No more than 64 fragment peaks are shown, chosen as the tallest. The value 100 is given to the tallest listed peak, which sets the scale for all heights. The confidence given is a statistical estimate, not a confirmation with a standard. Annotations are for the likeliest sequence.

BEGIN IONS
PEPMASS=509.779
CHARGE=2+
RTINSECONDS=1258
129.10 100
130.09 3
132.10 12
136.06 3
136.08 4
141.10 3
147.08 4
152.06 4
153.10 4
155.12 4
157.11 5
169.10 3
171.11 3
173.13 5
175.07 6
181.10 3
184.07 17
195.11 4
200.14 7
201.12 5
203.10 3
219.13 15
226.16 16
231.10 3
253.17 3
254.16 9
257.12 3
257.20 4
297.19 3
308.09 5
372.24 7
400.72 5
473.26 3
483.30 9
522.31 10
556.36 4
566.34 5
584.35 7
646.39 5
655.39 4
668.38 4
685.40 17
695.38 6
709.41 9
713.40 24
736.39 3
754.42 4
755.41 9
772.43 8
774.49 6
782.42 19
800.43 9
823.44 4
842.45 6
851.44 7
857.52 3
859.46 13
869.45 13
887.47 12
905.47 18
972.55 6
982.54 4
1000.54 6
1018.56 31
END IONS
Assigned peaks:
y(1) +L	132.10
y(2) +S	219.13
b(2) +RP	254.16
b(4) +TK	483.30
b(5) +T	584.35
b(6) +E	713.40
b(7) +S	800.43
b(7)++	400.72
b(8) +S	887.47
y(2)-H2O	201.12
b(5)-H2O	566.34
b(6)-H2O	695.38
b(7)-H2O	782.42
b(8)-H2O	869.45
a(5)	556.36
a(6)	685.40
a(7)	772.43
a(8)	859.46
p	1018.56
Match: RPTKTESSL - confident
Formula: C42H75N13O16
Calculated mass: 1017.5455 Da
Cleavages seen: 6 of 8
Protein's organism: Homo sapiens
Residues the ladder does not order: R1-P2, T3-K4

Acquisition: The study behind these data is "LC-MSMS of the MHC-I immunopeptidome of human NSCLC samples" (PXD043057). This one is from Homo sapiens. Conditions of this sample: material: lung tumor tissue; clinical group: non-small cell lung carcinoma; extract: MHC class I immunoprecipitation (W6/32), eluted peptides. The peptides were measured without protease digestion. Recorded on orbitrap.